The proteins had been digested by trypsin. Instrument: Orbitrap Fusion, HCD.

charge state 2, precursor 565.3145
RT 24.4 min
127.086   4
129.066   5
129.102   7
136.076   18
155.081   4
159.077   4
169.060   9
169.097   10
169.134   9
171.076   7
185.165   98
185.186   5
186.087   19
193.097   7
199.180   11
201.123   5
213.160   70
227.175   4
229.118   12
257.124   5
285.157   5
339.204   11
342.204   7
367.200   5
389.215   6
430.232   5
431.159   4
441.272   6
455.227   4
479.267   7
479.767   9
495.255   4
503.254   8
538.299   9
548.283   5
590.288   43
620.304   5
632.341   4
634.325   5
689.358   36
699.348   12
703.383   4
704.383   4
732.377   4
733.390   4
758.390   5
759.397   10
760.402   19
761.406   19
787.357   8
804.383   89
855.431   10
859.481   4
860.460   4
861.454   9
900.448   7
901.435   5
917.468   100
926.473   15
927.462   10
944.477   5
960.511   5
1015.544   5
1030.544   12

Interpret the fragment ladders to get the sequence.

A neutral mass of 1128.614 Da follows from the precursor at m/z 565.3145 with charge 2+.

The y ions, taken from the C-terminus, build up from water plus a proton (19.018):
y 389.215: +370.197 = a gap that this step does not resolve
y 503.254: +114.039 = N
y 590.288: +87.034 = S
y 689.358: +99.070 = V
y 804.383: +115.025 = D
y 917.468: +113.085 = L/I
y 1030.544: +113.076 = L/I
Last y -> MH+ (whole peptide): 99.08 = V

b ladder, read from the N-terminal end, beginning with a proton (1.007):
b2 213.160: +212.153 = a gap that fits L/I + V (order open)
b4 441.272: +228.112 = a gap that fits D + L/I, or E + V, or M + P (order open)

From these steps alone: VLLDVSN(370.197 Da). L stands for leucine or isoleucine, which have the same mass.

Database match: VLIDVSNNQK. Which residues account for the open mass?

370.197: NQK, 370.196 by calculation
Calculated mass 1128.614 Da; observed 1128.614 Da.

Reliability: very strong, 99%
Annotated peaks: 389.215 is y3 +NQK; 503.254 is y4 +N; 590.288 is y5 +S; 689.358 is y6 +V; 804.383 is y7 +D; 917.468 is y8 +I; 1030.544 is y9 +L; 213.160 is b2 +VL; 441.272 is b4 +ID; 129.102 is y1-18; 787.357 is y7-17; 900.448 is y8-17; 185.165 is a2; 199.180 is int(LI-28); 201.123 is int(ID-28); 227.175 is int(LI); 229.118 is int(ID); 342.204 is int(LID)